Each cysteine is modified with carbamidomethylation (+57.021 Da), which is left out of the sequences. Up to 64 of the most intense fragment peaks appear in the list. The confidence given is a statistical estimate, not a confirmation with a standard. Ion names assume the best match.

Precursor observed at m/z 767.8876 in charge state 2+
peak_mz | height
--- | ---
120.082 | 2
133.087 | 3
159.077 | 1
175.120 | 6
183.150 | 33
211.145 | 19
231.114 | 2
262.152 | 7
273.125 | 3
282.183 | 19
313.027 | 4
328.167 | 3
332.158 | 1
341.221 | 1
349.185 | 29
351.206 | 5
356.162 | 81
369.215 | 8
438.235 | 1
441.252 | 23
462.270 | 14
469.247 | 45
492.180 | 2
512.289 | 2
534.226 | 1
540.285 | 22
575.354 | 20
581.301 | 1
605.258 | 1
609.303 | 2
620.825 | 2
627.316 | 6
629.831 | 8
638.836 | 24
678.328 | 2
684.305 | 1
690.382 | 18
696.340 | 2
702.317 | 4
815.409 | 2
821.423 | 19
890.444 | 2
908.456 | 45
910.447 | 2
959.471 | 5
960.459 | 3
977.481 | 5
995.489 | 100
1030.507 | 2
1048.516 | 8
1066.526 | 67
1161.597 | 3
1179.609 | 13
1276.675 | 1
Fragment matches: 175.120 y1, 262.152 y2, 349.185 y3, 462.270 y4, 575.354 y5, 690.382 y6, 821.423 y7, 908.456 y8, 995.489 y9, 1066.526 y10, 1179.609 y11, 1276.675 y12, 638.836 y12^2, 356.162 b3, 469.247 b4, 540.285 b5, 627.316 b6, 332.158 y3-NH3, 890.444 y8-H2O, 977.481 y9-H2O, 1048.516 y10-H2O, 1161.597 y11-H2O, 581.301 y11-H2O^2, 629.831 y12-H2O^2, 609.303 b6-H2O, 696.340 b7-H2O, 231.114 a2, 328.167 a3, 441.252 a4, 512.289 a5, 159.077 int AS, 183.150 int PL-CO, 211.145 int PL, 282.183 int PLA, 369.215 int PLAS, 120.082 immonium F
Rank 1: (pyro)-QFPLASSMDLLSSR
Conf.: 0.99
Not ruled out: none
PTMs: cyclisation to pyroglutamate on the N-terminus
Monoisotopic mass: 1533.7497 Da
Mass error: +7.1 ppm
Explained intensity: 94%
Cleavages seen: 12 of 13
Source protein: Breast cancer anti-estrogen resistance protein 3 (BCAR3, O75815)
Residues: 18-31
Observed mass: 1533.761 Da

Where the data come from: Source species: Homo sapiens. MS/MS fragmentation: HCD.